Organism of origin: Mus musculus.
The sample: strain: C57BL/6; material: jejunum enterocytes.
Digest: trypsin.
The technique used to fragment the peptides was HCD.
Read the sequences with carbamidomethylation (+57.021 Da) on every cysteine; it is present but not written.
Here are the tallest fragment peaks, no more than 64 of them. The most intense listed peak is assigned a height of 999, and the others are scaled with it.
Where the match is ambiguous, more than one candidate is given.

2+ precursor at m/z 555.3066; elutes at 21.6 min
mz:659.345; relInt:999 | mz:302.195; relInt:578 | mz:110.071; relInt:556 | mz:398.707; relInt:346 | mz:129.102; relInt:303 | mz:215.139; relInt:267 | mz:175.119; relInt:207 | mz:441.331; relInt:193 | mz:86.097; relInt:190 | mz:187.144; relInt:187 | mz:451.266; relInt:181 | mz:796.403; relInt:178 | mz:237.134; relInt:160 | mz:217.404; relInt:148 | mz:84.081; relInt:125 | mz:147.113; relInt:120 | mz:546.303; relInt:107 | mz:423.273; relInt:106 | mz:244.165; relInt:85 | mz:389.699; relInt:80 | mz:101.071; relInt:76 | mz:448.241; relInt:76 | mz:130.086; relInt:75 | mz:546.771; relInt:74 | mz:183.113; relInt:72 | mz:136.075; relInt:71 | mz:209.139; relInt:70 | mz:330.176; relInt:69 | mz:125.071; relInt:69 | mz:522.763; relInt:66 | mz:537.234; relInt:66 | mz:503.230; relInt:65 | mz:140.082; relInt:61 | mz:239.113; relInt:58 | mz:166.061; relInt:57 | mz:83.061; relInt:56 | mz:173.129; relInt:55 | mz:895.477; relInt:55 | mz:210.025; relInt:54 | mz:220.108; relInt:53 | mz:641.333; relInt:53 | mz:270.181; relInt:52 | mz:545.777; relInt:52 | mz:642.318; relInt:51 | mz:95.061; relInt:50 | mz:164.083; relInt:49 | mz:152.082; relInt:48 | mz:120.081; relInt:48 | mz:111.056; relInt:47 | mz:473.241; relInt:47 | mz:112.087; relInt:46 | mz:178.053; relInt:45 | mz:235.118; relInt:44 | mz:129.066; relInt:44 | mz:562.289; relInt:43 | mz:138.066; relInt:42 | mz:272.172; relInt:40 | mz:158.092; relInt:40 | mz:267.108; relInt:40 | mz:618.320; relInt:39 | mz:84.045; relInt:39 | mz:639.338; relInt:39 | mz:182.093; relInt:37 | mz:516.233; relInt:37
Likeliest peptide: TLVHPTTGQR
Confidence: 0.99
Chemical formula: C47H80N16O15
Precursor mass error: -0.2 ppm
Protein: Epiplakin (Eppk1, Q8R0W0)
Location: 334-343
Organism: Mus musculus
Measured neutral mass: 1108.599 Da
Marked peaks:
mz:659.345; relInt:999; annotation:y(6) | mz:302.195; relInt:578; annotation:unknown | mz:110.071; relInt:556; annotation:immonium H | mz:398.707; relInt:346; annotation:y(7)++ | mz:129.102; relInt:303; annotation:unknown | mz:215.139; relInt:267; annotation:b(2) | mz:175.119; relInt:207; annotation:y(1) | mz:441.331; relInt:193; annotation:unknown | mz:86.097; relInt:190; annotation:immonium L/I | mz:187.144; relInt:187; annotation:a(2) | mz:451.266; relInt:181; annotation:b(4) | mz:796.403; relInt:178; annotation:y(7) | mz:237.134; relInt:160; annotation:int(VH) | mz:217.404; relInt:148; annotation:unknown | mz:84.081; relInt:125; annotation:unknown | mz:147.113; relInt:120; annotation:unknown | mz:546.303; relInt:107; annotation:precursor-H2O++ | mz:423.273; relInt:106; annotation:a(4) | mz:244.165; relInt:85; annotation:unknown | mz:389.699; relInt:80; annotation:y(7)-H2O++ | mz:101.071; relInt:76; annotation:immonium Q | mz:448.241; relInt:76; annotation:y(8)++ | mz:130.086; relInt:75; annotation:unknown | mz:546.771; relInt:74; annotation:unknown | mz:183.113; relInt:72; annotation:unknown | mz:136.075; relInt:71; annotation:unknown | mz:209.139; relInt:70; annotation:int(VH-CO) | mz:330.176; relInt:69; annotation:y(6)++ | mz:125.071; relInt:69; annotation:unknown | mz:522.763; relInt:66; annotation:unknown | mz:537.234; relInt:66; annotation:unknown | mz:503.230; relInt:65; annotation:unknown | mz:140.082; relInt:61; annotation:unknown | mz:239.113; relInt:58; annotation:unknown | mz:166.061; relInt:57; annotation:unknown | mz:83.061; relInt:56; annotation:unknown | mz:173.129; relInt:55; annotation:unknown | mz:895.477; relInt:55; annotation:y(8) | mz:210.025; relInt:54; annotation:unknown | mz:220.108; relInt:53; annotation:unknown | mz:641.333; relInt:53; annotation:y(6)-H2O | mz:270.181; relInt:52; annotation:unknown | mz:545.777; relInt:52; annotation:unknown | mz:642.318; relInt:51; annotation:y(6)-NH3 | mz:95.061; relInt:50; annotation:unknown | mz:164.083; relInt:49; annotation:unknown | mz:152.082; relInt:48; annotation:unknown | mz:120.081; relInt:48; annotation:unknown | mz:111.056; relInt:47; annotation:unknown | mz:473.241; relInt:47; annotation:unknown | mz:112.087; relInt:46; annotation:immonium R-NH3 | mz:178.053; relInt:45; annotation:unknown | mz:235.118; relInt:44; annotation:int(HP) | mz:129.066; relInt:44; annotation:unknown | mz:562.289; relInt:43; annotation:y(5) | mz:138.066; relInt:42; annotation:unknown | mz:272.172; relInt:40; annotation:unknown | mz:158.092; relInt:40; annotation:y(1)-NH3 | mz:267.108; relInt:40; annotation:unknown | mz:618.320; relInt:39; annotation:unknown | mz:84.045; relInt:39; annotation:immonium Q-NH3 | mz:639.338; relInt:39; annotation:unknown | mz:182.093; relInt:37; annotation:unknown | mz:516.233; relInt:37; annotation:unknown